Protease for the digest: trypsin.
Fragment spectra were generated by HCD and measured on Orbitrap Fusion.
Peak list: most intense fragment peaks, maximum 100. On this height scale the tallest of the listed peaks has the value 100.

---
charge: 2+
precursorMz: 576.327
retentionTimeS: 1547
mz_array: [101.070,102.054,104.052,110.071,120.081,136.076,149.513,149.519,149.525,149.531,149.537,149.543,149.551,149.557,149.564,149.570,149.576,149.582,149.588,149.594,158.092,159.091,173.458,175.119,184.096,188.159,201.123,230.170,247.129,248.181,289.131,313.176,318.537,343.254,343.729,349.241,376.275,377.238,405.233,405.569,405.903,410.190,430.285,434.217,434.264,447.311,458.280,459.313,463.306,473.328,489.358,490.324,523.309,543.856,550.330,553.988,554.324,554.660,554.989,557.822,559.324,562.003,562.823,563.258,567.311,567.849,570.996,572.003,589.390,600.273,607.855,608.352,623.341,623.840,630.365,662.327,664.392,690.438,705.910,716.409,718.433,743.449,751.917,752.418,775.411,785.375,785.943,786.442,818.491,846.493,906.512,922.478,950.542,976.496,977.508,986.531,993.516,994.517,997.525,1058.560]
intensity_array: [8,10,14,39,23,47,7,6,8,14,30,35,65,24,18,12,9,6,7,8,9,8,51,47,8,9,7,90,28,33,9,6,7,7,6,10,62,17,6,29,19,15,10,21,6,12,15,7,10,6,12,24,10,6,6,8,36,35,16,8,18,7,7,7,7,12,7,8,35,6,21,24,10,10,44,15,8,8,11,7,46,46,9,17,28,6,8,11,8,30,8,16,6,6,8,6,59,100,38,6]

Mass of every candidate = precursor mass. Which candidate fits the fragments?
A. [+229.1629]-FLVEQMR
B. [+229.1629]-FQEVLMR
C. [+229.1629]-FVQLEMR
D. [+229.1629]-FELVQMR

A
For the b and y ions, the match counts are 10 for A, 4 for B, 4 for C and 6 for D.

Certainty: very high
Ion assignments: 101.070 imm. Q; 102.054 imm. E; 104.052 imm. M; 120.081 imm. F; 158.092 y1-NH3; 175.119 y1; 230.170 intact tag; 289.131 y2-NH3; 349.241 a1; 377.238 b1; 434.217 y3; 490.324 b2; 563.258 y4; 589.390 b3; 662.327 y5; 690.438 a4; 718.433 b4; 775.411 y6; 818.491 a5; 846.493 b5